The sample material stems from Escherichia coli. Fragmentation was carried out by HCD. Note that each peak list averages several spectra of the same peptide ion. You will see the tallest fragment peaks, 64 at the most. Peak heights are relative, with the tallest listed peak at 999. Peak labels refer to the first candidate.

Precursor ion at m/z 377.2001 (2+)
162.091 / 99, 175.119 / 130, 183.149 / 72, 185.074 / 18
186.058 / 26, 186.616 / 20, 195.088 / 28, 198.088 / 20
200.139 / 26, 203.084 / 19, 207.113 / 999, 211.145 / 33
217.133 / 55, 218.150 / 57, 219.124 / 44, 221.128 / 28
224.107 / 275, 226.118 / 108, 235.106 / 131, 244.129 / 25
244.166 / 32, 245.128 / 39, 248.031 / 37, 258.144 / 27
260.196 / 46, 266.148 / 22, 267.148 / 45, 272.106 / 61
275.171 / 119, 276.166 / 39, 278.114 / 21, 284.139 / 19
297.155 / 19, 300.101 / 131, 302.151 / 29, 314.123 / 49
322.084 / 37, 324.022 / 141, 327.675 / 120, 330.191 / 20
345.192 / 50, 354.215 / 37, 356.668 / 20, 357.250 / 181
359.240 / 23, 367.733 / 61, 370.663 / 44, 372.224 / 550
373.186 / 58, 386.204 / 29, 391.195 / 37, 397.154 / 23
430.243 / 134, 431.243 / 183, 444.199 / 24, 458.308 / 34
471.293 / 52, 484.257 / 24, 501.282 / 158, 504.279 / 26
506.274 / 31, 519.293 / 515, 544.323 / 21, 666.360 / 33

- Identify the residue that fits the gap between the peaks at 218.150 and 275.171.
  Subtraction gives 57.021, which matches the residue mass of glycine (G) (57.021).

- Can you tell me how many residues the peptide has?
  Peptide length = 7 residues.

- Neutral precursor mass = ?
  By the relation M = (m/z − 1.00728) × 2, M is 752.386 Da.

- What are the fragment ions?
  - y2 +AK, 218.150
- y3 +G, 275.171
- y4 +P, 372.224
- y4++, 186.616
- y5 +F, 519.293
- y6 +F, 666.360
- b2 +SF, 235.106
- y2-H2O, 200.139
- y3-NH3, 258.144
- y4-H2O, 354.215
- a2, 207.113
- int FP-CO, 217.133
- int PGA, 226.118
- int FP, 245.128
- int FPG, 302.151
- int FPGA, 373.186

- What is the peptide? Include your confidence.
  {"SFFPGAK": "confident, 99%"}

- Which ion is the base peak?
  The annotation at m/z 207.113 is a2, which stands for the first 2 residues (SF), charge 1+, minus CO.

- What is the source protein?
  Energy-dependent translational throttle protein EttA (ettA, P0A9W3), residues 28 to 34.

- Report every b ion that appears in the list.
  b2.

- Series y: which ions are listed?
  y2, y3, y4, y5 and y6.